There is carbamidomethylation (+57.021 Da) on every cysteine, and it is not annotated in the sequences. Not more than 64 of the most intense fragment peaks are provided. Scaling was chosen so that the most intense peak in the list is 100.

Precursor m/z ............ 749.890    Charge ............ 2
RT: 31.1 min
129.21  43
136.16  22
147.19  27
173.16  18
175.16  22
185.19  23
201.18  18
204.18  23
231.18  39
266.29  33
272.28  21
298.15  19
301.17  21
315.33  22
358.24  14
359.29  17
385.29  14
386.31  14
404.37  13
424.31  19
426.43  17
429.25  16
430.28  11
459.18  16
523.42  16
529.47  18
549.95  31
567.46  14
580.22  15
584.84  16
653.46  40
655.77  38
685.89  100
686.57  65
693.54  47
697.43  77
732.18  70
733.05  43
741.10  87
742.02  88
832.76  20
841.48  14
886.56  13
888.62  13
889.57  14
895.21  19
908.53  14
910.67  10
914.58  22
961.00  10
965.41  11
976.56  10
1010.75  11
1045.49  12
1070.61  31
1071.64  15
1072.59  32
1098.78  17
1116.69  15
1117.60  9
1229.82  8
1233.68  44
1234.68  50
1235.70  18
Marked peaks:
685.89 y12++
741.10 prec-H2O++
1233.68 y11
129.21 y1-H2O
266.29 b2
1070.61 y10
147.19 y1
136.16 imm Y
424.31 y4
523.42 y5
429.25 b3
1071.64 y10 13C
385.29 y7++
976.56 b8
First choice: KHYSDVFVVGGYK
How sure: 99%
Chemical formula: C71H103N17O19
Calculated monoisotopic mass: 1497.7616 Da
Matched intensity: 28%
Backbone bonds with an ion: 7 of 12
Neutral mass: 1497.765 Da
Order not shown by the fragments: S4-V6, F7-V8, G10-Y12

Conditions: The origin of the sample is Arabidopsis thaliana. Sample details: material: seedlings; time: 10 days old. Digestion of the proteins employed trypsin. Spectrometer: Orbitrap Fusion. MS2 resolution: low (0.5 m/z tolerance).